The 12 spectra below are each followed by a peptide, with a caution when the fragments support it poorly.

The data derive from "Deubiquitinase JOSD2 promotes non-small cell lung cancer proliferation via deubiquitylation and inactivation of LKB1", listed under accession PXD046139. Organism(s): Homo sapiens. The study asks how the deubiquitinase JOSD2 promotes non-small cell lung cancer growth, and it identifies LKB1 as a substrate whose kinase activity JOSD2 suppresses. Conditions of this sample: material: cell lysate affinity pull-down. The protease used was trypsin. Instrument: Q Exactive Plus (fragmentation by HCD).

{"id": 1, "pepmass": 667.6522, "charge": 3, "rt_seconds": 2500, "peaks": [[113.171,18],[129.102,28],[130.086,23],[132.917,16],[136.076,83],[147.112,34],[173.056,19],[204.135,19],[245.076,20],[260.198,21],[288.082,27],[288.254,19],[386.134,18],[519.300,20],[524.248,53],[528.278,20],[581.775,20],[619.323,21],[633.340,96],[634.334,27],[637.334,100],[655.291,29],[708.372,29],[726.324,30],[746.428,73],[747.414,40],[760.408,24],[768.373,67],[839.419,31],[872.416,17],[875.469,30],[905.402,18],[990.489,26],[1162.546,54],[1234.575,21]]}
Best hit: ISHDALMAN[+0.9840]GDELNMQLK - 0.90
Modified residues: deamidation on N9
Monoisotopic mass: 1999.9343 Da
Backbone bonds with an ion: 11 of 17
Stretches of unproven order: I1-A5, N9-G10, M15-Q16
Fragment ions:
y1-H2O+ 129.102
y1-NH3+ 130.086
y1+ 147.112
N[+0.9840]G internal 173.056
DE internal 245.076
y2+ 260.198
N[+0.9840]GD internal 288.082
y4+ 519.300
b5+ 524.248
y10++ 581.775
b6-H2O+ 619.323
y5+ 633.340
b6+ 637.334
y6+ 746.428
b7+ 768.373
b8+ 839.419
y7+ 875.469
y8+ 990.489
y10+ 1162.546

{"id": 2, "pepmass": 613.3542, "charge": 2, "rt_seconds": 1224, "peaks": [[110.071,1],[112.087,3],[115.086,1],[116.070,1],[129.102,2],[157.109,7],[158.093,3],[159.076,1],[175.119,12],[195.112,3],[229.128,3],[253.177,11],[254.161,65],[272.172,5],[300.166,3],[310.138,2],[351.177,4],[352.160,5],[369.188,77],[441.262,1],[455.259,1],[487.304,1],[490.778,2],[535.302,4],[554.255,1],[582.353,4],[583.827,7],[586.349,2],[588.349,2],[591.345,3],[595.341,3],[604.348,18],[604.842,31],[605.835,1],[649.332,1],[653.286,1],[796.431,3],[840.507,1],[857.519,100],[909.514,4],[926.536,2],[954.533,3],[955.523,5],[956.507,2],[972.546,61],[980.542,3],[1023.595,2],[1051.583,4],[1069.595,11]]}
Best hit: RPN[+0.9840]GVITGLAAR - 0.99
Modified residues: deamidation on N3
Monoisotopic mass: 1224.6939 Da
Backbone bonds with an ion: 9 of 11
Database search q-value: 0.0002
Stretches of unproven order: G4-I6
Fragment ions:
imm R-NH3 112.087
y1-H2O+ 157.109
y1-NH3+ 158.093
TG internal 159.076
y1+ 175.119
y2-NH3+ 229.128
b2+ 254.161
y3-NH3+ 300.166
b3-H2O+ 351.177
b3-NH3+ 352.160
b3+ 369.188
b9++ 455.259
y5+ 487.304
b10++ 490.778
y11++ 535.302
y6+ 588.349
precursor-H2O++ 604.348
precursor-NH3++ 604.842
b8+ 796.431
y9+ 857.519
b9+ 909.514
y10-H2O+ 954.533
y10-NH3+ 955.523
y10+ 972.546
b10+ 980.542
a11+ 1023.595
b11+ 1051.583
y11+ 1069.595

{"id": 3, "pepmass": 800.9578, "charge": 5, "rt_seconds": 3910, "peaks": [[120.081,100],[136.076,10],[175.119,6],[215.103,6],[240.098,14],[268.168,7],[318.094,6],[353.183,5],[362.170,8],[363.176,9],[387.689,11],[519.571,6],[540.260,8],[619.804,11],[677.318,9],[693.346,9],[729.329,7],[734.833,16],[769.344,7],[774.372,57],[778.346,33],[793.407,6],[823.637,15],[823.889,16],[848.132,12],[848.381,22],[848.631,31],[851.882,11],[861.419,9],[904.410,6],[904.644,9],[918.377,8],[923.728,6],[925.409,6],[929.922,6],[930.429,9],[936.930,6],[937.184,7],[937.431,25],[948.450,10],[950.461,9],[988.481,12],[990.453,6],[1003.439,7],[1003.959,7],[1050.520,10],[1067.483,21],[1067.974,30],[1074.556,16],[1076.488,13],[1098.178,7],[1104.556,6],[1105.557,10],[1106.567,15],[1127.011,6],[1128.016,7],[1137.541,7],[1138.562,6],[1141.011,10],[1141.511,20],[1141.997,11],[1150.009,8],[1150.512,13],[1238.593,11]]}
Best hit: EQLQEHLQPMPEHDYFEFFSN[+0.9840]DTSLYPHMYAR - 0.85; alternatively another sequence or form - 0.15
Modified residues: deamidation on N21
Monoisotopic mass: 3999.7509 Da
Backbone bonds with an ion: 12 of 31
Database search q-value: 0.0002
Stretches of unproven order: E1-E17, N21-D22, M29-A31
Fragment ions:
imm F 120.081
imm Y 136.076
y1+ 175.119
b2-H2O+ 240.098
SN[+0.9840]D internal 318.094
b3-H2O+ 353.183
y6++ 387.689
y4+ 540.260
y10++ 619.804
y5+ 677.318
y12++ 734.833
y13-H2O++ 769.344
y6+ 774.372
y13++ 778.346
b14-NH3++ 848.381
y14++ 851.882
b7-NH3+ 861.419
y15++ 925.409
y7+ 937.431
b8-H2O+ 988.481
b16-NH3++ 1003.439
y8+ 1050.520
y9+ 1137.541
b18-H2O++ 1141.011
b18-H2O++ iso1 1141.511
b18++ 1150.009
b18++ iso1 1150.512
y10+ 1238.593

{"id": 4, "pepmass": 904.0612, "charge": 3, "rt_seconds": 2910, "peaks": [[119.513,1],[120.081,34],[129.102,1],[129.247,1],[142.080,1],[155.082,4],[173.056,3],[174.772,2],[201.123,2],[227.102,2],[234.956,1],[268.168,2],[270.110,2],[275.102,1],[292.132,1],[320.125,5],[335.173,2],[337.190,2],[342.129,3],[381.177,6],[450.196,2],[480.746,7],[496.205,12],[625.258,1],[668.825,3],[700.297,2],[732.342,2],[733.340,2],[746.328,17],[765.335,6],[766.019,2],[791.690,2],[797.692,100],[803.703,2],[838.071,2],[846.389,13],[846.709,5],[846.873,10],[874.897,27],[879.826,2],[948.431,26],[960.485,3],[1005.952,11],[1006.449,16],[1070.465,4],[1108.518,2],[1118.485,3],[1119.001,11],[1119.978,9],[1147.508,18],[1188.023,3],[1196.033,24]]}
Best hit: DGFPGPEDFGPEENFDASEEAAR[+14.0157]GR - 0.45; alternatively DGFPGPEDFGPEENFDASEE[+14.0157]AARGR - 0.25; alternatively DGFPGPEDFGPEENFDASE[+14.0157]EAARGR - 0.10; alternatively another sequence or form - 0.20
Fragment ions for the first candidate:
imm F 120.081
PG internal 155.082
b2+ 173.056
PE internal 227.102
a3+ 292.132
b3+ 320.125
y6++ 337.190
PED internal 342.129
PGPE internal 381.177
y9++ 480.746
PGPED internal 496.205
y12++ 668.825
b7+ 700.297
y13++ 733.340
y22+++ 797.692
y15++ 846.389
y23+++ 846.709
y16++ 874.897
y17++ 948.431
y9+ 960.485
y18++ 1005.952
y18++ iso1 1006.449
y19++ 1070.465
y20++ 1119.001
y21++ 1147.508
y22++ 1196.033

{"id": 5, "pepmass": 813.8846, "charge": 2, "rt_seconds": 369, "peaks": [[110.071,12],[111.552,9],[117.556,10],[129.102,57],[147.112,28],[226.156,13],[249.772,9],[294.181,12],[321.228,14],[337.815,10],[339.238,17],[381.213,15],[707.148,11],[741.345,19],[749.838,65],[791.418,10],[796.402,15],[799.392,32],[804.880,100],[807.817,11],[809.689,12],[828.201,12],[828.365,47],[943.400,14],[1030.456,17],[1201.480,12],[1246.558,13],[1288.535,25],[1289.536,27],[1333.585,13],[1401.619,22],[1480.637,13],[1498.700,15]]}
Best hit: KPLSGNSN[+0.9840]SSGSESFK - 0.98
Modified residues: deamidation on N8
Monoisotopic mass: 1625.7533 Da
Backbone bonds with an ion: 10 of 15
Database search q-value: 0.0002
Stretches of unproven order: G5-S7, S10-E13
Fragment ions:
y1-H2O+ 129.102
y1+ 147.112
b2+ 226.156
y2+ 294.181
b3-H2O+ 321.228
b3+ 339.238
y3+ 381.213
y7+ 741.345
y15++ 749.838
b8+ 799.392
precursor-H2O++ 804.880
y8+ 828.365
y9+ 943.400
y12+ 1201.480
b13+ 1246.558
y13+ 1288.535
y13+ iso1 1289.536
b14+ 1333.585
y14+ 1401.619
b15+ 1480.637

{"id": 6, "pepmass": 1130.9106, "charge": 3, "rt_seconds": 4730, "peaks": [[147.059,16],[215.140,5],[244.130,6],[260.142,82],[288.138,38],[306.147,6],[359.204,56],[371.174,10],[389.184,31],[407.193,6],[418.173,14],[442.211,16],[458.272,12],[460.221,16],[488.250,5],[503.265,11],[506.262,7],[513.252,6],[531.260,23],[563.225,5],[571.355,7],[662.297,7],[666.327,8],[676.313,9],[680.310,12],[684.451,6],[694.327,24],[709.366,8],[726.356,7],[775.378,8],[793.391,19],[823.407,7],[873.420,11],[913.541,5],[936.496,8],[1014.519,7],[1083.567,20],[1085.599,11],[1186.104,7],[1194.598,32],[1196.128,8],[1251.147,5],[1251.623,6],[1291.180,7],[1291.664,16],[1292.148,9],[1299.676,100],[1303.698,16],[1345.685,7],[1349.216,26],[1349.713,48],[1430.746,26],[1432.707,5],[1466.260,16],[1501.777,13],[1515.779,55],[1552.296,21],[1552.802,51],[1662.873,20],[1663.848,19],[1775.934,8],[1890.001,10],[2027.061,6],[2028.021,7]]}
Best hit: [+43.0058]-MITAAYVPLPTYHNLFPDSMTATQLLVPSR - 0.70; alternatively another sequence or form - 0.30
Fragment ions:
a1+ 147.059
IT internal 215.140
TAA internal 244.130
a2+ 260.142
b2+ 288.138
AAY internal 306.147
y3+ 359.204
b3-H2O+ 371.174
b3+ 389.184
TAAY internal 407.193
b4-H2O+ 442.211
y4+ 458.272
b4+ 460.221
a5+ 503.265
b5-H2O+ 513.252
b5+ 531.260
y5+ 571.355
a6+ 666.327
b6-H2O+ 676.313
y6+ 684.451
b6+ 694.327
PLPTYH internal 709.366
PTYHNL internal 726.356
b7-H2O+ 775.378
b7+ 793.391
y15-NH3++ 823.407
y8+ 913.541
y17-H2O++ 936.496
y21-NH3++ 1186.104
y21++ 1194.598
y22++ 1251.147
y23-NH3++ 1291.180
y23++ 1299.676
y12+ 1303.698
y24++ 1349.216
y24++ iso1 1349.713
y25++ 1430.746
y26++ 1466.260
b13+ 1501.777
y14+ 1515.779
y28++ 1552.296
y28++ iso1 1552.802
y15+ 1662.873
y16+ 1775.934
y17+ 1890.001
y18+ 2027.061

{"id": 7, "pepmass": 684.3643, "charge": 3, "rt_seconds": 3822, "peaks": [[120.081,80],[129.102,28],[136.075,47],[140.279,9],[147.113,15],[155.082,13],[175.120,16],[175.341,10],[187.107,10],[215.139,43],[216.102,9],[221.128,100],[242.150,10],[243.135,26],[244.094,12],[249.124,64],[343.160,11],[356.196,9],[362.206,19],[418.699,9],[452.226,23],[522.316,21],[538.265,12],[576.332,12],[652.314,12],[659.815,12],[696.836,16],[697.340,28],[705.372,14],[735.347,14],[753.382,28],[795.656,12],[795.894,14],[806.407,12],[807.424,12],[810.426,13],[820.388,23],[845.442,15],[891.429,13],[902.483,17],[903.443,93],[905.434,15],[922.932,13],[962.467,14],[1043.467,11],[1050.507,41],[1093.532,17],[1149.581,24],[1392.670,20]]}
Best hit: TFLALIN[+0.9840]QVFPAEEDSKK - 0.85; alternatively TFLALINQ[+0.9840]VFPAEEDSKK - 0.10
Modified residues: deamidation on N7
Monoisotopic mass: 2050.0623 Da
Backbone bonds with an ion: 9 of 17
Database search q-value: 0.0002
Stretches of unproven order: T1-F2, A4-L5, N7-Q8, P11-A12, E13-K17
Fragment ions for the first candidate:
imm F 120.081
y1-H2O+ 129.102
y1+ 147.113
a2+ 221.128
N[+0.9840]Q internal 244.094
b2+ 249.124
N[+0.9840]QV internal 343.160
b3+ 362.206
y8++ 452.226
y12++ 696.836
y6+ 735.347
y13++ 753.382
y15++ 845.442
y8+ 903.443
y9+ 1050.507
y10+ 1149.581
y12+ 1392.670

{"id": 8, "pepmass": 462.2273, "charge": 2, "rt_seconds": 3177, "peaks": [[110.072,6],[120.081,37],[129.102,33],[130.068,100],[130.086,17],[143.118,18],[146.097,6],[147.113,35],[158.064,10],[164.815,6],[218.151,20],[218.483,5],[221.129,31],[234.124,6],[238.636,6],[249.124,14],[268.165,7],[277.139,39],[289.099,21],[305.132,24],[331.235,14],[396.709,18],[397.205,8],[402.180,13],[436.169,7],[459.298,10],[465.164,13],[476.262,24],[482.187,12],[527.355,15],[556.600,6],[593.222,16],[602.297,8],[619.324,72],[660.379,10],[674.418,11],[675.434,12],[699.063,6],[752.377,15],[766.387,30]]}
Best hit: [+26.0157]-MFC[+57.0215]QLAK - 0.85; alternatively another sequence or form - 0.15
Modified residues: an acetaldehyde adduct on the N-terminus and carbamidomethylation on C3
Monoisotopic mass: 922.4405 Da
Backbone bonds with an ion: 6 of 6
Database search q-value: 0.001
Stretches of unproven order: none
Fragment ions:
imm F 120.081
y1-H2O+ 129.102
a1+ 130.068
y1-NH3+ 130.086
y1+ 147.113
b1+ 158.064
y2+ 218.151
a2+ 277.139
C[+57.0215]Q internal 289.099
b2+ 305.132
y3+ 331.235
C[+57.0215]QL internal 402.180
FC[+57.0215]Q internal 436.169
y4+ 459.298
b3+ 465.164
b4+ 593.222
y5-NH3+ 602.297
y5+ 619.324
y6+ 766.387

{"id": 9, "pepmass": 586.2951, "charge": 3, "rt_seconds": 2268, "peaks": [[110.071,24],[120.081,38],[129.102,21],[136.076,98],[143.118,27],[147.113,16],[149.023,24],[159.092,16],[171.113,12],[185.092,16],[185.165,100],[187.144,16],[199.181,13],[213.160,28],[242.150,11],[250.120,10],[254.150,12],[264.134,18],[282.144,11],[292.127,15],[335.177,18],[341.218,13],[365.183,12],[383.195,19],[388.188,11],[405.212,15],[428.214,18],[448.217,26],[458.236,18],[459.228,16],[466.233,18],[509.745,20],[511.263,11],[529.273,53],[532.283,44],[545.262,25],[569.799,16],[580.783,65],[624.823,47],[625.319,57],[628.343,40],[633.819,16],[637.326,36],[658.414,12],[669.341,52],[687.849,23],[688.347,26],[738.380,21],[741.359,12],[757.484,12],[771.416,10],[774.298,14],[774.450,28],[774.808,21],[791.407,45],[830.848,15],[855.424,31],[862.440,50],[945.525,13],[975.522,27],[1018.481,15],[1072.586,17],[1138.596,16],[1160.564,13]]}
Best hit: [-18.0106]-EAVTTIAAYWHGTQAR - 0.60; alternatively another sequence or form - 0.40
Fragment ions:
imm H 110.071
imm Y 136.076
imm W 159.092
a3+ 254.150
b3-H2O+ 264.134
b3+ 282.144
y6++ 335.177
b4-H2O+ 365.183
b4+ 383.195
y7++ 428.214
y4-NH3+ 458.236
b5-H2O+ 466.233
y8++ 509.745
y5+ 532.283
y9++ 545.262
y10++ 580.783
y11++ 637.326
y6+ 669.341
y12++ 687.849
y12++ iso1 688.347
y13++ 738.380
y7+ 855.424
y8+ 1018.481
y10+ 1160.564

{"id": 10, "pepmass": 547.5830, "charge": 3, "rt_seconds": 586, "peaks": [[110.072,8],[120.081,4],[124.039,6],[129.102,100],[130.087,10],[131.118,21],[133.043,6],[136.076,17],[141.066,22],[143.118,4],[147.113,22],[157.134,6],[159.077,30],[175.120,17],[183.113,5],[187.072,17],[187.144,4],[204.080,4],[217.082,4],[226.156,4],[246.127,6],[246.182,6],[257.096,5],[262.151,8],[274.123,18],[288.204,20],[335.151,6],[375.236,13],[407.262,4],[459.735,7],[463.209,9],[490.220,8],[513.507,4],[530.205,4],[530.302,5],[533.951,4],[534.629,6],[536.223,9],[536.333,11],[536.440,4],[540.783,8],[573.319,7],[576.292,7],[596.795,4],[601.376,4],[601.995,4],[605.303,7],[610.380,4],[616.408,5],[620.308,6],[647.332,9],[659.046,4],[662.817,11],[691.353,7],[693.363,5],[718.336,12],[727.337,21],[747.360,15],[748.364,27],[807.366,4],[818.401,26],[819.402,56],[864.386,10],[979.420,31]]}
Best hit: GEEDEGEEKYEVVK via the M+1 peak - 0.90
Modified residues: none
Monoisotopic mass: 1638.7261 Da
Backbone bonds with an ion: 6 of 13
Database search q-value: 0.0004
Stretches of unproven order: G1-E2, G6-V12
Fragment ions:
y1-H2O+ 129.102
y1-NH3+ 130.087
imm Y 136.076
y1+ 147.113
a2+ 159.077
b2+ 187.072
y2+ 246.182
y9++ 540.783
y10-NH3++ 596.795
y10++ 605.303
y11++ 662.817
y12-H2O++ 718.336
y12++ 727.337

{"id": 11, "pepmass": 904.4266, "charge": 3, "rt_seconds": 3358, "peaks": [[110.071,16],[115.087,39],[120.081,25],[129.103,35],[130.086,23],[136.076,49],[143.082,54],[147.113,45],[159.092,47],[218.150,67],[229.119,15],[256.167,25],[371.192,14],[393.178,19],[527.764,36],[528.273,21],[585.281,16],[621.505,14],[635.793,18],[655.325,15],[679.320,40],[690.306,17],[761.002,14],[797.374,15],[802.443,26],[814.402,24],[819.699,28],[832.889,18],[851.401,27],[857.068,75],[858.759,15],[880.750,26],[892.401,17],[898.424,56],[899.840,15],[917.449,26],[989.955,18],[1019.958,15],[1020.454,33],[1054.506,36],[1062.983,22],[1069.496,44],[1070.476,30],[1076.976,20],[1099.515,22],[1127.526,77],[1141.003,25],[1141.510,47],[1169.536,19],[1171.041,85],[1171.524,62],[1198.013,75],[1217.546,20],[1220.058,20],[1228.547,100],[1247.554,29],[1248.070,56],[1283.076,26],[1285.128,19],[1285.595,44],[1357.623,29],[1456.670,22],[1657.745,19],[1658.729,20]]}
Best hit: unassigned

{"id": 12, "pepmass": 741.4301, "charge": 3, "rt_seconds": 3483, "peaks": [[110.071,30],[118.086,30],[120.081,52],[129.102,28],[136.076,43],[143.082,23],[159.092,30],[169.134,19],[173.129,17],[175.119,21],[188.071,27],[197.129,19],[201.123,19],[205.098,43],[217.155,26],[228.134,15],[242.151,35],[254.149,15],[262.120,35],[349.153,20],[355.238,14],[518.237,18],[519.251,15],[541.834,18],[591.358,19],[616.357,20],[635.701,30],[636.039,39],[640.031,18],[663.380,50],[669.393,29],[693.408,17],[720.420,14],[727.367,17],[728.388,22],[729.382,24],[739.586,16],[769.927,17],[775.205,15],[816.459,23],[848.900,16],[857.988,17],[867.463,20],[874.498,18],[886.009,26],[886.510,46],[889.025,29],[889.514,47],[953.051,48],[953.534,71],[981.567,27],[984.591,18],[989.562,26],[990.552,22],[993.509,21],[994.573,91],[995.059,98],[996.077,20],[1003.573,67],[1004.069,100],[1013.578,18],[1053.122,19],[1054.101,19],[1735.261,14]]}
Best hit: AAVLLHLLHNVVRPQDQTVV - 0.90
Modified residues: none
Monoisotopic mass: 2221.2695 Da
Backbone bonds with an ion: 9 of 19
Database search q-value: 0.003
Stretches of unproven order: L5-N10, V12-D16
Fragment ions:
imm H 110.071
y1+ 118.086
b2+ 143.082
y2+ 217.155
b3+ 242.151
b4+ 355.238
b10++ 541.834
b11++ 591.358
b16++ 889.025
b17++ 953.051
b18-H2O++ 994.573
b18-NH3++ 995.059
b18++ 1003.573
b18++ iso1 1004.069
b19++ 1053.122